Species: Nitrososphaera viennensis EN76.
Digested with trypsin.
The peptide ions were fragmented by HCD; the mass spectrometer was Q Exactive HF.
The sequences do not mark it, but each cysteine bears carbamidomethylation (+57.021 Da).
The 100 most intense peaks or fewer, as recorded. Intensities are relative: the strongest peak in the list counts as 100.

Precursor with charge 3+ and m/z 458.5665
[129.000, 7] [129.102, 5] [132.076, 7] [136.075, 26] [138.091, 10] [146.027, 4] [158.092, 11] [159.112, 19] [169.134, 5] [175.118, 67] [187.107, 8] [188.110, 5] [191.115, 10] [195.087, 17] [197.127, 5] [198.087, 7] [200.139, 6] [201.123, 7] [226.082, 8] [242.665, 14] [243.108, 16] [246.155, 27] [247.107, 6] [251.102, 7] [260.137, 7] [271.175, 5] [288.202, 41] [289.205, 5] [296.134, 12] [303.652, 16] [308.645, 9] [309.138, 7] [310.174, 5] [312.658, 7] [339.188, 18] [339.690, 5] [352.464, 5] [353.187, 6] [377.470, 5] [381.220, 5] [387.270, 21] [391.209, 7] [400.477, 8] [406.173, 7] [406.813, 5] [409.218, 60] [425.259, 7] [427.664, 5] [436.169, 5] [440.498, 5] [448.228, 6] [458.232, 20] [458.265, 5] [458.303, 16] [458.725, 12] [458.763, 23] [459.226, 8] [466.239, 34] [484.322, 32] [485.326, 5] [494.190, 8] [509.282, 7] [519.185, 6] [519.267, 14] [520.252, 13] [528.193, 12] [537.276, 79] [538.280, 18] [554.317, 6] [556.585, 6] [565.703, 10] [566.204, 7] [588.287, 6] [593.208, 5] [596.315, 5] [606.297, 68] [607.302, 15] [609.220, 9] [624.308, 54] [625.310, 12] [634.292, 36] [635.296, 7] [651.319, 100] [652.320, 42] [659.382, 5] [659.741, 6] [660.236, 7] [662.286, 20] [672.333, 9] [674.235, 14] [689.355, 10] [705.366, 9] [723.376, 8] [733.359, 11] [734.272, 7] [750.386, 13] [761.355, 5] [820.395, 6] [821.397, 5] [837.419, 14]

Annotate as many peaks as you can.
651.32 y5, 537.28 b6, 606.30 b7-18, 175.12 y1, 409.22 b4, 624.31 b7, 652.32 y5 iso1, 634.29 y5-17, 466.24 b5, 246.16 y2, 136.08 imm(Y), 159.11 internal SV-28, 538.28 b6 iso1, 195.09 b2, 243.11 internal NQ, 303.65 b7-18^2, 607.30 b7-18 iso1, 837.42 b9, 519.27 b6-18, 520.25 y4-17, 750.39 y6, 625.31 b7 iso1, 296.13 b3, 158.09 y1-17, 733.36 y6-17, 705.37 b8-18, 723.38 b8, 187.11 internal SV, 509.28 a6, 260.14 b6-18^2, 391.21 b4-18, 312.66 b7^2, 406.17 internal NQY, 635.30 y5-17 iso1, 353.19 b8-18^2, 448.23 b5-18, 820.40 b9-17, 821.40 b9-17 iso1, 596.32 a7, 381.22 a4

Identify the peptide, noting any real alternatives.
HGTIGASVNQYAR
Confidence: 99%
Also possible: none